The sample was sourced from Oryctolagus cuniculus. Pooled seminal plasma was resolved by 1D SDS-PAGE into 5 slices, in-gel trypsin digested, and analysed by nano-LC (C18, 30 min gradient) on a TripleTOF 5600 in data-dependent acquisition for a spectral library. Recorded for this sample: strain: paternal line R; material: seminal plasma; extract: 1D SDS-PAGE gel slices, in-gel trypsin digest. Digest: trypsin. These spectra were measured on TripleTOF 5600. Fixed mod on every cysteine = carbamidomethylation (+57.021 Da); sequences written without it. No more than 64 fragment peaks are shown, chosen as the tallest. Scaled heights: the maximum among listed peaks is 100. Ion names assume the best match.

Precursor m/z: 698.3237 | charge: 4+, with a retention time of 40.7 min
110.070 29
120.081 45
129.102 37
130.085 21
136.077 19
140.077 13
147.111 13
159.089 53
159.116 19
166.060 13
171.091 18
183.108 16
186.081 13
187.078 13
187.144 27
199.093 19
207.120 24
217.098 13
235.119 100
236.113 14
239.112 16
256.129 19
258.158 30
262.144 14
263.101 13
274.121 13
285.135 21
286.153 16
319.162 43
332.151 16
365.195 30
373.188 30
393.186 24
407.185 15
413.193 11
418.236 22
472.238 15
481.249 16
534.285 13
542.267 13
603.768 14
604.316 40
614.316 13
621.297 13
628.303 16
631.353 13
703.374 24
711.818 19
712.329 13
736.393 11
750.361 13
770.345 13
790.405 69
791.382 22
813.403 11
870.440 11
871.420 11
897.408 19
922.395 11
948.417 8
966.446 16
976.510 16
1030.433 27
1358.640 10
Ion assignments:
- imm(H), 110.07
- imm(F), 120.08
- y1-H2O, 129.10
- y1-NH3, 130.09
- y1, 147.11
- b3, 256.13
- y2, 262.14
- b6-H2O^2+, 286.15
- y3, 319.16
- a4, 365.20
- internal SVW, 373.19
- b4, 393.19
- y4, 418.24
- b5-H2O, 472.24
- b11^2+, 603.77
- y5, 604.32
- y6, 703.37
- b13-H2O^2+, 711.82
- b14^2+, 770.35
- y7, 790.41
- y9, 976.51
Best candidate: SAPHPVFHM(+15.99)GEFSVCDSVSVWVGDK - strong
Mods: oxidation on M9; Molecular formula: C124H180N32O38S2; Theoretical neutral mass: 2789.2578 Da; Precursor error: +2.8 ppm; Share of listed intensity explained: 41%; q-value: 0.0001; Residues whose order the peaks leave open: S1-P3, P5-E11, F12-V14, C15-D16, S17-V18